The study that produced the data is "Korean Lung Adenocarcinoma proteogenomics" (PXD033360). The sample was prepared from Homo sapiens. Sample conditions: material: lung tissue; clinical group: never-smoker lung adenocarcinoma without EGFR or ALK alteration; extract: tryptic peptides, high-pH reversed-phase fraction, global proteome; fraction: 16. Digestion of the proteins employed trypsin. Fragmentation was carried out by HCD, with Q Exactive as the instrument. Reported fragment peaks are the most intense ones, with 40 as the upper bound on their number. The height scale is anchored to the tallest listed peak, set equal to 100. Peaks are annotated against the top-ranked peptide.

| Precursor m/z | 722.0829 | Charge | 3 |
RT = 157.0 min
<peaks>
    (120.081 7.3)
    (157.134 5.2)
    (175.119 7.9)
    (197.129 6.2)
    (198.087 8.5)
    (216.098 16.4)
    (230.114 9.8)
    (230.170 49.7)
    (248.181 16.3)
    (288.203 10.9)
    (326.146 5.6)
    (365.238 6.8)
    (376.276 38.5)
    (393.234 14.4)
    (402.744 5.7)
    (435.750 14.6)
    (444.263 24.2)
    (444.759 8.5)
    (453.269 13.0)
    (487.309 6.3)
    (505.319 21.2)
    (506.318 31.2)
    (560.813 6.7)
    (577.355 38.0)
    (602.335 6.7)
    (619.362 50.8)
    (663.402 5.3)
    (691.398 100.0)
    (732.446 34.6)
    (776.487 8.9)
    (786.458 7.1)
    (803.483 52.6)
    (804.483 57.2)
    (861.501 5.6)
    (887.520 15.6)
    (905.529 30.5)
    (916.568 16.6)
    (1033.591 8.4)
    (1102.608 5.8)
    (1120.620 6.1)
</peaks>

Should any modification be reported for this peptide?
Yes, the peptide has a TMT 6/10/11-plex tag on the N-terminus and a TMT 6/10/11-plex tag on K15.

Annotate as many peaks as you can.
376.276 = y1 +K[TMT6plex]; 505.319 = y2 +E; 619.362 = y3 +N; 732.446 = y4 +L; 803.483 = y5 +A; 916.568 = y6 +I; 393.234 = b1 +[TMT6plex]-Y; 506.318 = b2 +L; 577.355 = b3 +A; 691.398 = b4 +N; 804.483 = b5 +L; 905.529 = b6 +T; 1033.591 = b7 +Q; 1120.620 = b8 +S; 487.309 = y2-H2O; 602.335 = y3-NH3; 887.520 = b6-H2O; 1102.608 = b8-H2O; 365.238 = a1; 663.402 = a4; 776.487 = a5; 198.087 = internal QS-H2O; 216.098 = internal QS; 230.114 = internal TQ; 230.170 = tag ion

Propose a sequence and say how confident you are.
[TMT6plex]-YLANLTQSQIALNEK[TMT6plex]
Conf.: near certain, 99%

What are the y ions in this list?
y1, y2, y3, y4, y5 and y6.

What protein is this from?
Eukaryotic translation initiation factor 3 subunit F (EIF3F, O00303), residues 339 to 353.

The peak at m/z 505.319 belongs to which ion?
Peak at m/z 505.319, assigned y2: the last 2 residues (EK), charge 1+.